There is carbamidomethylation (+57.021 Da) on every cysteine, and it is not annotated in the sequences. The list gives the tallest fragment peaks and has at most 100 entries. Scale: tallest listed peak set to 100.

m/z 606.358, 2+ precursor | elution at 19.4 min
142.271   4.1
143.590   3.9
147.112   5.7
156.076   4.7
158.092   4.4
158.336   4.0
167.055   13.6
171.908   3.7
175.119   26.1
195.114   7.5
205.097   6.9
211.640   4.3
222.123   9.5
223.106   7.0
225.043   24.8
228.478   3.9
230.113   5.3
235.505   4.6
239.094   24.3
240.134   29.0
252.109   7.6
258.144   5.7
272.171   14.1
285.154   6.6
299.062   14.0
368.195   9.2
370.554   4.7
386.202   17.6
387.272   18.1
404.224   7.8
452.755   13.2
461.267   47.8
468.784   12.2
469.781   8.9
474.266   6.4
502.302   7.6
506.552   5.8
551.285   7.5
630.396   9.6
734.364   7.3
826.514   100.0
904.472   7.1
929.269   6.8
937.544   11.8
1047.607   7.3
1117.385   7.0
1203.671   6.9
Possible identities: {"EKQPVKDLVR": "99%"}
Formula: C53H94N16O16 | Monoisotopic mass: 1210.7034 Da | Intensity explained: 45% | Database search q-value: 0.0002 | Protein: Activator of Hsp90 ATPase AHSA1-like N-terminal domain-containing protein (MMYC01_209706, A0A175VRY3) | Observed mass: 1210.701 Da
Assignments:
158.092: y(1)-NH3
175.119: y(1)
240.134: b(2)-H2O
258.144: b(2)
368.195: b(3)-H2O
386.202: b(3)
387.272: y(3)
404.224: b(7)-H2O++
468.784: y(8)-H2O++
502.302: y(4)
630.396: y(5)
826.514: y(7)
937.544: y(8)-NH3

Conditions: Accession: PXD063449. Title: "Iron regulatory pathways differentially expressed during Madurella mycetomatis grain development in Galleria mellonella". Taxonomy: Madurella mycetomatis. Digestion of the proteins employed trypsin. Instrument: Q Exactive, HCD.